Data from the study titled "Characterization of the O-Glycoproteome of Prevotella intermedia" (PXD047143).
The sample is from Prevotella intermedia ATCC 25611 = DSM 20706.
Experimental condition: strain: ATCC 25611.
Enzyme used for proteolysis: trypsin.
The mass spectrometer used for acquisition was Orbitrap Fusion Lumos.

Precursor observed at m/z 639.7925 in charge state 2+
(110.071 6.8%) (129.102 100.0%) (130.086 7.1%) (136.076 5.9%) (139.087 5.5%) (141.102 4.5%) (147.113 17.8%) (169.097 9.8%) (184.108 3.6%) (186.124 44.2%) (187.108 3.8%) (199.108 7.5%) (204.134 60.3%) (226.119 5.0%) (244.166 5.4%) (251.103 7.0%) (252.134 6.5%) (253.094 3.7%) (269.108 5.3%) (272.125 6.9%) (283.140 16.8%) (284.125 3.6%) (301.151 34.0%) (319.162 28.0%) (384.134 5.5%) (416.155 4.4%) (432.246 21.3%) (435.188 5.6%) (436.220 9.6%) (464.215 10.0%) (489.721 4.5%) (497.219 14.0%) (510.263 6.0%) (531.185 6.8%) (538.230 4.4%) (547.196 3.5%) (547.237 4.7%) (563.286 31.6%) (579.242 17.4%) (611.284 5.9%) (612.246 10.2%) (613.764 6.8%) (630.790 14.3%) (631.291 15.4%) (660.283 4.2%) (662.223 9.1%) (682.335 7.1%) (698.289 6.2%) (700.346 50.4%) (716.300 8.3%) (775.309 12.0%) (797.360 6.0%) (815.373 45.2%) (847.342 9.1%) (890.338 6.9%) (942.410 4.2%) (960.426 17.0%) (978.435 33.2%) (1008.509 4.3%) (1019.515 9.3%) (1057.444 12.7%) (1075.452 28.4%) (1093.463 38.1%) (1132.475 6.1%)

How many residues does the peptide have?
Length: 11 residues.

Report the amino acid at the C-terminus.
Residue: lysine (K).

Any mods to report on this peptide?
Yes. Modification entry: deamidation on N5.

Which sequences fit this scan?
GKDYN[Deamidated]HMLDGK - 0.99

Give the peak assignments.
110.071 -> immonium H, 129.102 -> y1-H2O, 130.086 -> y1-NH3, 136.076 -> immonium Y, 147.113 -> y1, 169.097 -> b2-NH3, 186.124 -> b2, 187.108 -> y2-NH3, 204.134 -> y2, 253.094 -> int(N[Deamidated]H), 269.108 -> int(HM), 283.140 -> b3-H2O, 284.125 -> b3-NH3, 301.151 -> b3, 319.162 -> y3, 384.134 -> int(N[Deamidated]HM), 416.155 -> int(YN[Deamidated]H), 432.246 -> y4, 436.220 -> a4, 464.215 -> b4, 489.721 -> y8^2, 497.219 -> int(N[Deamidated]HML), 531.185 -> int(DYN[Deamidated]H), 538.230 -> b9^2, 547.196 -> int(YN[Deamidated]HM), 547.237 -> y9^2, 563.286 -> y5, 579.242 -> b5, 611.284 -> y10^2, 630.790 -> precursor-H2O^2, 631.291 -> precursor-H2O^2 13C, 682.335 -> y6-H2O, 698.289 -> b6-H2O, 700.346 -> y6, 716.300 -> b6, 797.360 -> y7-H2O, 815.373 -> y7, 847.342 -> b7, 942.410 -> b8-H2O, 960.426 -> b8, 978.435 -> y8, 1057.444 -> b9-H2O, 1075.452 -> b9, 1093.463 -> y9, 1132.475 -> b10

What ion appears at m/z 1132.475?
The peak at m/z 1132.475 belongs to b10, i.e. the first 10 residues (GKDYNHMLDG), charge 1+.